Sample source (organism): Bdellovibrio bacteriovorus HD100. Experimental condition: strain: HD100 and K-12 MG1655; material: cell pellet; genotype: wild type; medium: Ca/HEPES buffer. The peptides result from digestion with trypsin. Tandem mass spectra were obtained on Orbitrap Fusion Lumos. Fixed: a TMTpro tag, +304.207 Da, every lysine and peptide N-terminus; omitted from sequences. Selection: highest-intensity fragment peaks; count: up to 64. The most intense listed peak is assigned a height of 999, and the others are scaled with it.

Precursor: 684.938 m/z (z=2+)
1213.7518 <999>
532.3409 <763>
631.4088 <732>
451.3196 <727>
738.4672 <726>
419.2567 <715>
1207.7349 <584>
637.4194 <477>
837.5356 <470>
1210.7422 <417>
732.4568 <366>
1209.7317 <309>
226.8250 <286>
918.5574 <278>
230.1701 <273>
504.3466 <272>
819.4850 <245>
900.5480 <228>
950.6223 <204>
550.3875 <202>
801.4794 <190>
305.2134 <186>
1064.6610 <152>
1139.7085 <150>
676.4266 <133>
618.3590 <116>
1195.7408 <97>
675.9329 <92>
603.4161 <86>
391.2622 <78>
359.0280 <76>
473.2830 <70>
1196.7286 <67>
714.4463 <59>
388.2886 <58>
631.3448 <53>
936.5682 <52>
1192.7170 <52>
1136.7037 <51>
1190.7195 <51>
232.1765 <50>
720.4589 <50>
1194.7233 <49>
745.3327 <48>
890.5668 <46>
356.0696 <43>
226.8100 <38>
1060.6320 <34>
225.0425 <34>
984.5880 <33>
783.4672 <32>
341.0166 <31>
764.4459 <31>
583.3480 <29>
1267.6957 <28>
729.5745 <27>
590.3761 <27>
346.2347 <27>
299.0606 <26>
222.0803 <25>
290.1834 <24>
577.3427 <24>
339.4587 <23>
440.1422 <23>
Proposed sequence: NIVTSVK - high, 99%
PTMs: only the fixed ones | Formula: C49[13C]14H111N11[15N]4O17 | Calculated monoisotopic mass: 1367.8633 Da | Share of listed intensity explained: 61% | Cleavages seen: 6 of 6 | Species: Bdellovibrio bacteriovorus | Measured neutral mass: 1367.861 Da
Assignments:
451.3196  y1
550.3875  y2
637.4194  y3
738.4672  y4
837.5356  y5
950.6223  y6
419.2567  b1
532.3409  b2
631.4088  b3
732.4568  b4
819.4850  b5
918.5574  b6
720.4589  y4-H2O
714.4463  b4-H2O
801.4794  b5-H2O
900.5480  b6-H2O
391.2622  a1
504.3466  a2
603.4161  a3
890.5668  a6
675.9329  prec-H2O^2+
676.4266  prec-NH3^2+
305.2134  intact tag